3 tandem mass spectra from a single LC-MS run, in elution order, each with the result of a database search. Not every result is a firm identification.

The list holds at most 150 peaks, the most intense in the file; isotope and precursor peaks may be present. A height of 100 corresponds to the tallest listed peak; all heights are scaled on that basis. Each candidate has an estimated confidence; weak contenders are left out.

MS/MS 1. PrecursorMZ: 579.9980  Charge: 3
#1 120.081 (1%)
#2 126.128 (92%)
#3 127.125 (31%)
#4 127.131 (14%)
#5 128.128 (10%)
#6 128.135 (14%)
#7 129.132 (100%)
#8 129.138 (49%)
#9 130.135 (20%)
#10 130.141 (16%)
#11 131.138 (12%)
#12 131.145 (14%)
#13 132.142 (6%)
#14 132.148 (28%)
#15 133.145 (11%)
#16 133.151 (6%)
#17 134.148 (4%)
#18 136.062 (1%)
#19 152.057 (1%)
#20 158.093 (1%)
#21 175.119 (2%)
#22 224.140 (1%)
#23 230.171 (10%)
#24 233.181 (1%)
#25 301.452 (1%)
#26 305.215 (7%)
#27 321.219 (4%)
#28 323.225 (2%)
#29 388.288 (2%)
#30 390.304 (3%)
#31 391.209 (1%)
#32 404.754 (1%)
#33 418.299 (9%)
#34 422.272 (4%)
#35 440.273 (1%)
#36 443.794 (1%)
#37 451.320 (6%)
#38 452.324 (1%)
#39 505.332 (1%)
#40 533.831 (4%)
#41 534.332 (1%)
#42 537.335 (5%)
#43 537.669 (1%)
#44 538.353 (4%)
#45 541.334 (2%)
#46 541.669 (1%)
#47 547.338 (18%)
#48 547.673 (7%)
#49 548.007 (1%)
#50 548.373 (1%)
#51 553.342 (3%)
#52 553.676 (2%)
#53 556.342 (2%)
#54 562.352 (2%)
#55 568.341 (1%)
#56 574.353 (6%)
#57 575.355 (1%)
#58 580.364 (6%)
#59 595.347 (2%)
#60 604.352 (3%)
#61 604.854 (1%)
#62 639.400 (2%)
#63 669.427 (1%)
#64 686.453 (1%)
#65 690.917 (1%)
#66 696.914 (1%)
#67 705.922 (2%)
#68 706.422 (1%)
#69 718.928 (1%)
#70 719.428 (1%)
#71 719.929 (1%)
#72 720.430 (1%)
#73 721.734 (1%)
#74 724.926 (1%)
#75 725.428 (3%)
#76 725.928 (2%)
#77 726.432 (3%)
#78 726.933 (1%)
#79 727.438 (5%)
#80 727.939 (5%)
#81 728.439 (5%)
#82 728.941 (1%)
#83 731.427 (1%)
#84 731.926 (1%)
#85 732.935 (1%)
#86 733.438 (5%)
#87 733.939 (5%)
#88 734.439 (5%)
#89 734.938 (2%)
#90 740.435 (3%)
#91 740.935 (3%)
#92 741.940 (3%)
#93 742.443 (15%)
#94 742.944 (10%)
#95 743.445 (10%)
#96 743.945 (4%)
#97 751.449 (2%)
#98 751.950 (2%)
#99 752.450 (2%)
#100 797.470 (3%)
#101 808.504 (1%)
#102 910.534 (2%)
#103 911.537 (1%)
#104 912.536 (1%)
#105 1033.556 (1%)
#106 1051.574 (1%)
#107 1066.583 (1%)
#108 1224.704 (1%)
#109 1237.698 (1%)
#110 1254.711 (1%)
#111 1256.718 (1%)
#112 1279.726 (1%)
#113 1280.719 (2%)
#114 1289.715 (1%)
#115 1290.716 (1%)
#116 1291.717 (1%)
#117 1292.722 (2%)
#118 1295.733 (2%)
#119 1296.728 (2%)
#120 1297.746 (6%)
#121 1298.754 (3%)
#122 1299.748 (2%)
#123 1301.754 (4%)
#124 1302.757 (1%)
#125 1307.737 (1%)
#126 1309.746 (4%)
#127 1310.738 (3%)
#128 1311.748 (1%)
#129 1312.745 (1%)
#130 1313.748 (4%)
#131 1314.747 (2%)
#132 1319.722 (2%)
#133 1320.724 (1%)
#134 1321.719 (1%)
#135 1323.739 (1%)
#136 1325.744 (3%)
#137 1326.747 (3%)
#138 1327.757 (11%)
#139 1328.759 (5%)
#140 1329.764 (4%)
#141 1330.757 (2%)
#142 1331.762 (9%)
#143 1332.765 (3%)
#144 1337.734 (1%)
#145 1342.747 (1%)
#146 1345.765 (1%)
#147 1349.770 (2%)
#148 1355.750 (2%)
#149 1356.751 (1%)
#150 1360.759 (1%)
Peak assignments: 451.320 is y1, 538.353 is y2, 639.400 is y3, 726.432 is y4, 797.470 is y5, 533.831 is y7 2+, 418.299 is b1, 505.332 is b2, 568.341 is y8-H3PO4 2+, 574.353 is b3-H3PO4, 422.272 is b5-H3PO4 2+, 595.347 is b9-H3PO4 2+, 390.304 is a1, 547.338 is prec-H3PO4 3+, 305.215 is whole tag, 126.128 is reporter ion, 127.125 is reporter ion, 127.131 is reporter ion, 128.128 is reporter ion, 128.135 is reporter ion, 129.132 is reporter ion, 129.138 is reporter ion, 130.135 is reporter ion, 130.141 is reporter ion, 131.138 is reporter ion, 131.145 is reporter ion, 132.142 is reporter ion, 132.148 is reporter ion, 133.145 is reporter ion, 133.151 is reporter ion, 134.148 is reporter ion, 452.324 is y1 13C, 534.332 is y7 2+ 13C, 547.673 is prec-H3PO4 3+ 13C, 548.007 is prec-H3PO4 3+ 13C2, 575.355 is b3-H3PO4 13C
Candidate: [TMTpro]-LSS[Phospho]LRASTSK[TMTpro] 0.99
Precursor mass error: +2.2 ppm
From protein: Small ribosomal subunit protein eS6 (Rps6, P62754)
Residues the ladder does not order: L4-R5

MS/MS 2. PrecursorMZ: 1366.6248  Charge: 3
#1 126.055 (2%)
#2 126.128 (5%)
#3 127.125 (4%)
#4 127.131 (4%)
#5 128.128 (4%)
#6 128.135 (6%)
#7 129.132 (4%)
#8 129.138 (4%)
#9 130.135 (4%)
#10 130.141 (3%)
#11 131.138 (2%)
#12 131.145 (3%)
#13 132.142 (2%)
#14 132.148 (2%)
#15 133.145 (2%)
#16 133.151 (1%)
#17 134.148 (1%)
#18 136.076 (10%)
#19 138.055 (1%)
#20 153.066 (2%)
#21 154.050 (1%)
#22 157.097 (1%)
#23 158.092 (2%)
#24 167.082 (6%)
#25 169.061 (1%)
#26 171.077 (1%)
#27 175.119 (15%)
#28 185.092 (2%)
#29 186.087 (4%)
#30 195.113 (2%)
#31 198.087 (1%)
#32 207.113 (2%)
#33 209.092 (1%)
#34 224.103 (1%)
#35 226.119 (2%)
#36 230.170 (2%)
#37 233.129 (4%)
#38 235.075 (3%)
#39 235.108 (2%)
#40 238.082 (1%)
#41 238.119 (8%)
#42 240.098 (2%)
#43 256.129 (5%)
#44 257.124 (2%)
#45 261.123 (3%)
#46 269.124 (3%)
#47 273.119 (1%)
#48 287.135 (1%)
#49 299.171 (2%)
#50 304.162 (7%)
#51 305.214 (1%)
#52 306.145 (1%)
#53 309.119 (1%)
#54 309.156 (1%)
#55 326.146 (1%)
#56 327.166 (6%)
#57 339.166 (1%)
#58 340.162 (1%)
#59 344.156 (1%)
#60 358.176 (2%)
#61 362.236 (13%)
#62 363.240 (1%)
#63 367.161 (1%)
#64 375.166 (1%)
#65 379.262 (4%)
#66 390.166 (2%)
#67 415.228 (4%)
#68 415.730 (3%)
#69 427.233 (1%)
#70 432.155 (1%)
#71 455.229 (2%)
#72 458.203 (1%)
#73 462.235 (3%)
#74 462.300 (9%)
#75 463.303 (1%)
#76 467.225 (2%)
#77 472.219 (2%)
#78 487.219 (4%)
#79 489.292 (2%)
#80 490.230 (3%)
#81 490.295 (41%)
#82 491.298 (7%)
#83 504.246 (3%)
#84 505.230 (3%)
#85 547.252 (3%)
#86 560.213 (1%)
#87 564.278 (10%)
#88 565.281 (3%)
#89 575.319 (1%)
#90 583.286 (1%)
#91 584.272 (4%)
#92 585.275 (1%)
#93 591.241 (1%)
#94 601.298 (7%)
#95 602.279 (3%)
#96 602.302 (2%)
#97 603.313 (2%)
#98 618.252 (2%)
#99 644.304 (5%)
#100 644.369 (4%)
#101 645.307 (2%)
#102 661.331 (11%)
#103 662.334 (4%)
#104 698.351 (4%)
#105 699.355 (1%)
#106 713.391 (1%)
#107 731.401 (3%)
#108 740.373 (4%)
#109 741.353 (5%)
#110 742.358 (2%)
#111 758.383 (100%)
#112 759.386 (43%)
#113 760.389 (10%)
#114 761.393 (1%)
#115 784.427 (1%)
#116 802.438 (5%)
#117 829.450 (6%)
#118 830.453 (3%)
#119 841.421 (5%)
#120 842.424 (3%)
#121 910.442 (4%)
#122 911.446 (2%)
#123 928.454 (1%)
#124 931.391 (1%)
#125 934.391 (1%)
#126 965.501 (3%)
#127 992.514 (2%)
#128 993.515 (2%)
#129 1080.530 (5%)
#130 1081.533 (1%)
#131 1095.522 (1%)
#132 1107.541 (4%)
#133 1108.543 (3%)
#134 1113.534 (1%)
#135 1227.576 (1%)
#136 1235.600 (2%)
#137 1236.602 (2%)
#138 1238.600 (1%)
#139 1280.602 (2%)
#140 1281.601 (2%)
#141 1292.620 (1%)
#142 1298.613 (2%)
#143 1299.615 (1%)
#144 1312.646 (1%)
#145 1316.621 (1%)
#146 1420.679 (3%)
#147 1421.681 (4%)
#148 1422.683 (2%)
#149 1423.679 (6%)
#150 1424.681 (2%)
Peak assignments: 175.119 is y1, 304.162 is y2, 467.225 is y3, 564.278 is y4, 661.331 is y5, 758.383 is y6, 362.236 is b1, 490.295 is b2, 644.369 is b4, 731.401 is b5, 802.438 is b6, 965.501 is b7, 1080.530 is b8, 1238.600 is b10, 1423.679 is b12, 158.092 is y1-NH3, 287.135 is y2-NH3, 547.252 is y4-NH3, 644.304 is y5-NH3, 740.373 is y6-H2O, 741.353 is y6-NH3, 841.421 is y7-H3PO4, 928.454 is y8-H3PO4, 1113.534 is y10-H3PO4, 1227.576 is y11-H3PO4, 1298.613 is y12-H3PO4, 713.391 is b5-H2O, 784.427 is b6-H2O, 462.300 is a2, 157.097 is PS-CO internal, 167.082 is PS-H2O internal, 185.092 is PS internal, 186.087 is GQ internal, 195.113 is PP internal, 207.113 is AY-CO internal, 226.119 is QP internal, 233.129 is PY-CO internal, 235.075 is SM[Oxidation] internal, 235.108 is AY internal, 238.119 is PSA-H2O internal, 256.129 is PSA internal, 257.124 is QGA internal, 261.123 is PY internal, 273.119 is SQG internal, 299.171 is GAVA internal, 306.145 is AAY internal, 327.166 is PSAA internal, 344.156 is GTGQ internal, 358.176 is PPY internal, 390.166 is PYE internal, 455.229 is PPPY internal, 487.219 is PPYE internal, 490.230 is PSAAY internal, 584.272 is PPPYE internal, 591.241 is PGSAYD internal, 603.313 is PSAAYL internal, 136.076 is imm. Y, 305.214 is whole tag, 126.128 is reporter ion, 127.125 is reporter ion, 127.131 is reporter ion, 128.128 is reporter ion, 128.135 is reporter ion, 129.132 is reporter ion, 129.138 is reporter ion, 130.135 is reporter ion, 130.141 is reporter ion, 131.138 is reporter ion, 131.145 is reporter ion, 132.142 is reporter ion, 132.148 is reporter ion, 133.145 is reporter ion, 133.151 is reporter ion, 134.148 is reporter ion, 363.240 is b1 13C, 463.303 is a2 13C, 491.298 is b2 13C, 565.281 is y4 13C, 585.275 is PPPYE internal 13C, 645.307 is y5-NH3 13C, 662.334 is y5 13C, 742.358 is y6-NH3 13C, 759.386 is y6 13C, 760.389 is y6 13C2, 761.393 is y6 13C3, 842.424 is y7-H3PO4 13C, 1081.533 is b8 13C, 1299.615 is y12-H3PO4 13C, 1424.681 is b12 13C
Candidate: [TMTpro]-GQPGSAYDGTGQPSAAYLSM[Oxidation]SQGAVANANST[Phospho]PPPYER 0.85; alternatively [TMTpro]-GQPGSAYDGTGQPSAAYLSM[Oxidation]SQGAVANANS[Phospho]TPPPYER 0.05
Localization is not certain.
Precursor mass error: +2.2 ppm
From protein: RNA-binding protein 14 (Rbm14, Q8C2Q3)
Residues the ladder does not order: P3-G4, G9-T10, G11-Q12, P13-T31

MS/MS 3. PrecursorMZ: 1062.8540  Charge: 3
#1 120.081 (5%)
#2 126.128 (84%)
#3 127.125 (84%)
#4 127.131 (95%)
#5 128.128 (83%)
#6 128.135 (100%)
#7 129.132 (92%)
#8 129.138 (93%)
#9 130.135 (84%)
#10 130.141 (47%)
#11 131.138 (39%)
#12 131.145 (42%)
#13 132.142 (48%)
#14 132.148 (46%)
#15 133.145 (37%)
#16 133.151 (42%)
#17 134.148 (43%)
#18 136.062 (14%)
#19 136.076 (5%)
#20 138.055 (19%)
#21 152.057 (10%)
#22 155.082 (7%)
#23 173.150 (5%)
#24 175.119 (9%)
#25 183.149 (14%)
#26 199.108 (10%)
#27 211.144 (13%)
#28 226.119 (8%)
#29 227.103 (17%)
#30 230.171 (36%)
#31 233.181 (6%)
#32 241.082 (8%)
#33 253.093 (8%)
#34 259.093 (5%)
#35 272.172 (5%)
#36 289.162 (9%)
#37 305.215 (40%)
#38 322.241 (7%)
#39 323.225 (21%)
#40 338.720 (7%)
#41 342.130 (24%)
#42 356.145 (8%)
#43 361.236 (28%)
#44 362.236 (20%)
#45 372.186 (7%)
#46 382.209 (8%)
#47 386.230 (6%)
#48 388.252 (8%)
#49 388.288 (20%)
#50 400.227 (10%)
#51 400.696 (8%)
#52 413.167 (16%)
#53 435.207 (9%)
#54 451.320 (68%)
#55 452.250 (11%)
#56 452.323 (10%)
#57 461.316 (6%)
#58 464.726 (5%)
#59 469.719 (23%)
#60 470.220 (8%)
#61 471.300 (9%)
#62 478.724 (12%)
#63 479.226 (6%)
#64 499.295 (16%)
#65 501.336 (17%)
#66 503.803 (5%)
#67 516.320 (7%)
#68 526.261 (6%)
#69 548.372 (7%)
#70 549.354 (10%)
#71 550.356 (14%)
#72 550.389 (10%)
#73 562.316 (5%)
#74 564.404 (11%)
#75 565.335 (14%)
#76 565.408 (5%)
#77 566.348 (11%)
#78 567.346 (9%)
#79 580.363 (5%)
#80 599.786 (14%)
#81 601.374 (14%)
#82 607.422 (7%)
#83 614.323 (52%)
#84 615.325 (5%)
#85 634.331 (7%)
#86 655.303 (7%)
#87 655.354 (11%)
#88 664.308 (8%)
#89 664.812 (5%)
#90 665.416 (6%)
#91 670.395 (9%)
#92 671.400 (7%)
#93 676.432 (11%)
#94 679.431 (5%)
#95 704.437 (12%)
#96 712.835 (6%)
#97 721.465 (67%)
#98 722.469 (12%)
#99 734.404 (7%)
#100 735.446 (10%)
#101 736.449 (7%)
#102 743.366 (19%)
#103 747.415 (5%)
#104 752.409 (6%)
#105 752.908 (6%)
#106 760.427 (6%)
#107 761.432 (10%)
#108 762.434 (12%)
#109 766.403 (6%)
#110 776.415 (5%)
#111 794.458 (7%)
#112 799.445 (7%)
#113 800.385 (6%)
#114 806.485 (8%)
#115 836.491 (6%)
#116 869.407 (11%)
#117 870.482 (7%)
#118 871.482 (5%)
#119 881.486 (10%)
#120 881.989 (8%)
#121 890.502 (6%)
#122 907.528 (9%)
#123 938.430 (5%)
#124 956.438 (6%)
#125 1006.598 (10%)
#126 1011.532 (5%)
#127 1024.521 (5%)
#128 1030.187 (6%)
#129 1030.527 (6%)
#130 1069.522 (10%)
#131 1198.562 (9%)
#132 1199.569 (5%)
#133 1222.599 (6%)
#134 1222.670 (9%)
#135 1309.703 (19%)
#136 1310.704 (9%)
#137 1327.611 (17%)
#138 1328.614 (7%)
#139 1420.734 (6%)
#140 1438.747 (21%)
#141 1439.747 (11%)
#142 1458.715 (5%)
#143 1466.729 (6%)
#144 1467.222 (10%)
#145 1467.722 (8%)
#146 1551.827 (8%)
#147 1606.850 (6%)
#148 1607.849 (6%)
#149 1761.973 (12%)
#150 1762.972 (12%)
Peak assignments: 451.320 is y1, 607.422 is y2, 721.465 is y3, 361.236 is y3 2+, 836.491 is y4, 907.528 is y5, 1006.598 is y6, 503.803 is y6 2+, 1222.670 is y8, 1309.703 is y9, 655.354 is y9 2+, 1438.747 is y10, 1551.827 is y11, 776.415 is y11 2+, 1761.973 is y13, 881.486 is y13 2+, 1222.599 is y19 2+, 499.295 is b2, 614.323 is b3, 743.366 is b4, 372.186 is b4 2+, 800.385 is b5, 400.696 is b5 2+, 704.437 is y3-NH3, 890.502 is y5-NH3, 1420.734 is y10-H2O, 869.407 is b6-H3PO4, 435.207 is b6-H3PO4 2+, 956.438 is b7-H3PO4, 478.724 is b7-H3PO4 2+, 1069.522 is b8-H3PO4, 1198.562 is b9-H3PO4, 599.786 is b9-H3PO4 2+, 1327.611 is b10-H3PO4, 664.308 is b10-H3PO4 2+, 712.835 is b11-H3PO4 2+, 471.300 is a2, 1030.187 is prec-H3PO4 3+, 183.149 is PL-CO internal, 199.108 is EP-CO internal, 211.144 is PL internal, 227.103 is EP internal, 241.082 is EE-H2O internal, 253.093 is HD internal, 259.093 is EE internal, 356.145 is EEP internal, 305.215 is whole tag, 126.128 is reporter ion, 127.125 is reporter ion, 127.131 is reporter ion, 128.128 is reporter ion, 128.135 is reporter ion, 129.132 is reporter ion, 129.138 is reporter ion, 130.135 is reporter ion, 130.141 is reporter ion, 131.138 is reporter ion, 131.145 is reporter ion, 132.142 is reporter ion, 132.148 is reporter ion, 133.145 is reporter ion, 133.151 is reporter ion, 134.148 is reporter ion, 452.323 is y1 13C, 479.226 is b7-H3PO4 2+ 13C, 615.325 is b3 13C, 664.812 is b10-H3PO4 2+ 13C, 722.469 is y3 13C, 881.989 is y13 2+ 13C, 1030.527 is prec-H3PO4 3+ 13C, 1199.569 is b9-H3PO4 13C, 1310.704 is y9 13C, 1328.614 is b10-H3PO4 13C, 1439.747 is y10 13C, 1762.972 is y13 13C
Candidate: [TMTpro]-GHDEGS[Phospho]SLEEPLIESSEVADNRK[TMTpro] 0.75; alternatively [TMTpro]-GHDEGSS[Phospho]LEEPLIESSEVADNRK[TMTpro] 0.25
Localization is not certain.
From protein: Zinc finger protein Helios (Ikzf2, P81183)

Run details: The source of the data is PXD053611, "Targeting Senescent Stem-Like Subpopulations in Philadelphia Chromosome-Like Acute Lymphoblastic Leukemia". The origin of the sample is Mus musculus. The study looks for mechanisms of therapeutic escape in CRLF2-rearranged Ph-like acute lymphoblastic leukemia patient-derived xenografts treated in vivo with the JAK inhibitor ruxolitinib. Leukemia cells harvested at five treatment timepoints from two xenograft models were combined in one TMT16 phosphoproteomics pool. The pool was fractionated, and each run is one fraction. Experimental condition: run type: fraction series; material: leukemia cells from xenograft; health: CRLF2-rearranged Ph-like B-cell acute lymphoblastic leukemia; treatment: ruxolitinib in vivo; extract: TiO2 phosphopeptide enrichment; mixed channels: ruxolitinib 0, 3, 7, 28, 56 days in two xenograft models; fraction: 9. Digestion protease: trypsin. Which instrument and fragmentation? Q Exactive HF and HCD.